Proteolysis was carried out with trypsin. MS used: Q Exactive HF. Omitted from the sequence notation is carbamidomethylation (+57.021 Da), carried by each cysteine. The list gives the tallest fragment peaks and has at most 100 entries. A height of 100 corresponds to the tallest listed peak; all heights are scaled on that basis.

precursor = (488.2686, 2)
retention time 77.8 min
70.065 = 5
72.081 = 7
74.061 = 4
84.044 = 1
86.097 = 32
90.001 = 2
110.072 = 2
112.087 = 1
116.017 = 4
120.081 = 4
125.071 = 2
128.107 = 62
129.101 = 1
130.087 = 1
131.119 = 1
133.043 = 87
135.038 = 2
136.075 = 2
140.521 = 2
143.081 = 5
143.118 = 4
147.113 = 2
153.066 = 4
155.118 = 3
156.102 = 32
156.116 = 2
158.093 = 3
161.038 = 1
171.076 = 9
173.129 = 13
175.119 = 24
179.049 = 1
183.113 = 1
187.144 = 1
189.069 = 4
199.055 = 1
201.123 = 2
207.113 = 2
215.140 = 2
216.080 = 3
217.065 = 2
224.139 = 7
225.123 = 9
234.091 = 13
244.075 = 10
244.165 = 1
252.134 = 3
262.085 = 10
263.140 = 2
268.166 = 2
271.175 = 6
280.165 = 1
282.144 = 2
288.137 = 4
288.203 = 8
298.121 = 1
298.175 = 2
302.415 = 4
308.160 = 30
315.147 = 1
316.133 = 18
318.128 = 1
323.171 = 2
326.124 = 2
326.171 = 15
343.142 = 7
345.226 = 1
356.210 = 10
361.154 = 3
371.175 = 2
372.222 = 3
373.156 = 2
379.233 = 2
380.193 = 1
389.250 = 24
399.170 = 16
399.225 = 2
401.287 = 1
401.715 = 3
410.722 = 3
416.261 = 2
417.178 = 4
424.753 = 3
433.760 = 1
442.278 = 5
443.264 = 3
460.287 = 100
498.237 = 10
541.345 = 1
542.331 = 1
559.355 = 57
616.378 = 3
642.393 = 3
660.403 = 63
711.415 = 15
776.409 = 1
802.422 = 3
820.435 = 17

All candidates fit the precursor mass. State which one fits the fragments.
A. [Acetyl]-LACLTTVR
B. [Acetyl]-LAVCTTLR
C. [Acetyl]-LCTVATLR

C = [Acetyl]-LCTVATLR. Series b and y, matched ions: 4 for A, 6 for B and 11 for C.

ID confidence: 90%
Identified fragments: 460.287: y4; 133.043: imm(C(cam)); 660.403: y6; 128.107: a1; 559.355: y5; 156.102: b1; 86.097: imm(L/I); 175.119: y1; 389.250: y3; 316.133: b2; 820.435: y7; 399.170: b3-H2O; 173.129: int. TV-CO; 234.091: int. CT-CO; 262.085: int. CT; 244.075: int. CT-H2O; 498.237: b4-H2O; 288.203: y2; 72.081: imm(V); 343.142: int. CTV-H2O; 271.175: y2-NH3; 442.278: y4-H2O; 417.178: b3; 74.061: imm(T); 288.137: a2; 642.393: y6-H2O; 361.154: int. CTV; 410.722: y7^2; 372.222: y3-NH3; 158.093: y1-NH3; 443.264: y4-NH3; 802.422: y7-H2O; 401.715: y7-H2O^2; 201.123: int. TV; 215.140: int. TL; 187.144: int. TL-CO; 183.113: int. TV-H2O; 298.121: b2-H2O; 112.087: imm(R-NH3); 542.331: y5-NH3; 541.345: y5-H2O